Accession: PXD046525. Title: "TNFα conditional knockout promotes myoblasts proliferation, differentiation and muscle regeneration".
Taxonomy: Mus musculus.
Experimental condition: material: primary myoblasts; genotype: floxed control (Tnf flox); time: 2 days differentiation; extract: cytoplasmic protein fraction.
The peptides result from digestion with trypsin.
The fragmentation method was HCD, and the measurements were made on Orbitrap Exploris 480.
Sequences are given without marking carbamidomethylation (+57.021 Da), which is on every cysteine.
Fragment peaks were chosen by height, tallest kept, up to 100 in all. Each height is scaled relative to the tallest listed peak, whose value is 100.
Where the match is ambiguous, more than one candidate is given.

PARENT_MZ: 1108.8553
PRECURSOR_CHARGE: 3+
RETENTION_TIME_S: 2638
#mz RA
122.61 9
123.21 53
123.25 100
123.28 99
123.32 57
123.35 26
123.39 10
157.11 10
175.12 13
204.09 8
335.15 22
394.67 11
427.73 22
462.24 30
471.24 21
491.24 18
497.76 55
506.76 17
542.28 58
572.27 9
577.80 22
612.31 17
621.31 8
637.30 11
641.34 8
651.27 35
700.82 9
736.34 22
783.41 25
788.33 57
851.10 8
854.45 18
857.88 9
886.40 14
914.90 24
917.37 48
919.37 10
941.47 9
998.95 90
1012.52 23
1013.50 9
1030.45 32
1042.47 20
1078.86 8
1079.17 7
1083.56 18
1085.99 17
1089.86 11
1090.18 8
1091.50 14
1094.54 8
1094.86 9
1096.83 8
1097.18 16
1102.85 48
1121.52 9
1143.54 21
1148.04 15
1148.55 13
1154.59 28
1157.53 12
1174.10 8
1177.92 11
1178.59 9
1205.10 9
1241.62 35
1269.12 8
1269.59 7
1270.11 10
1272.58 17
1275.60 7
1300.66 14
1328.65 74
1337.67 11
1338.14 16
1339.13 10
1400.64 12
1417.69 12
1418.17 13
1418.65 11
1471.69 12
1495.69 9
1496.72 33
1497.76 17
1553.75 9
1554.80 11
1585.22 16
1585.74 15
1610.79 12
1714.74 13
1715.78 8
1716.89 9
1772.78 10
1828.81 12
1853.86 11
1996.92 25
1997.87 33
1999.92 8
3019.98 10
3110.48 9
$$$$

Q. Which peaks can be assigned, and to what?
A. 157.11: y1-H2O, 175.12: y1, 335.15: y2, 394.67: y6++, 427.73: b10++, 462.24: b11-H2O++, 471.24: b11++, 491.24: y4, 497.76: b12-H2O++, 506.76: b12++, 542.28: b13++, 572.27: y9++, 577.80: b14++, 612.31: b15-H2O++, 621.31: b15++, 641.34: b7, 651.27: y5, 700.82: y11++, 736.34: y12++, 783.41: b9, 788.33: y6, 854.45: b10, 857.88: y15++, 886.40: y16++, 914.90: y17++, 917.37: y7, 941.47: b11, 998.95: y19++, 1012.52: b12, 1030.45: y8, 1042.47: y20++, 1083.56: b13, 1085.99: y21++, 1091.50: b26++, 1102.85: p-H2O+++, 1121.52: y22++, 1143.54: y9, 1148.04: b27++, 1154.59: b14, 1241.62: b15, 1269.12: b29++, 1272.58: y10, 1300.66: a16, 1328.65: b16, 1400.64: y11, 1471.69: y12, 1495.69: b33++, 1496.72: b18, 1553.75: b19, 1610.79: b20, 1714.74: y15, 1828.81: y17, 1853.86: b23, 1996.92: y19

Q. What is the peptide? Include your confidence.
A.
- RPAASSAAAASAAASSPAGGGGEAQELLEHCGVCR: near certain, 99%